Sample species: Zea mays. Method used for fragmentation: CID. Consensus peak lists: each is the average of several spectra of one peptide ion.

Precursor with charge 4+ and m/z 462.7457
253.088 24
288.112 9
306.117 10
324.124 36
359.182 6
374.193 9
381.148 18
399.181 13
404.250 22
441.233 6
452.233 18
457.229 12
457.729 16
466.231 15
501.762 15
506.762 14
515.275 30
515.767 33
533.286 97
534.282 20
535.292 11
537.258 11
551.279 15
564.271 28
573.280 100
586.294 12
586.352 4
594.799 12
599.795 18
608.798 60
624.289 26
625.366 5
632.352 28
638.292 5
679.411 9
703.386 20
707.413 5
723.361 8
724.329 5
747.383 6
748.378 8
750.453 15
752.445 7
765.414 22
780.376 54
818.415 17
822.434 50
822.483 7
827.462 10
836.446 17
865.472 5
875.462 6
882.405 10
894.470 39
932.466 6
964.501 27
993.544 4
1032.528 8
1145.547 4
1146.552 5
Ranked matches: {"DHAGPLRPSVDAVESAVK": "99%"}
Elemental formula: C79H130N24O27 | Share of listed intensity explained: 61% | Order not fixed by the main ion series: D1-H2, P5-R7, P8-S9, S15-K18
What each peak is:
253.088: b2
288.112: internal-ESA
306.117: b3-H2O
324.124: b3
374.193: b7²⁺
381.148: b4
399.181: internal-PSVD
404.250: y4
457.229: b9-H2O²⁺
457.729: b9-NH3²⁺
466.231: b9²⁺
506.762: b10-H2O²⁺
515.275: y5-H2O
515.767: b10²⁺
533.286: y5
534.282: y5 iso1
535.292: y5 iso2
551.279: y11²⁺
564.271: b11-H2O²⁺
573.280: b11²⁺
599.795: b12-H2O²⁺
608.798: b12²⁺
632.352: y6
703.386: y7
747.383: b7
818.415: y8
1145.547: b11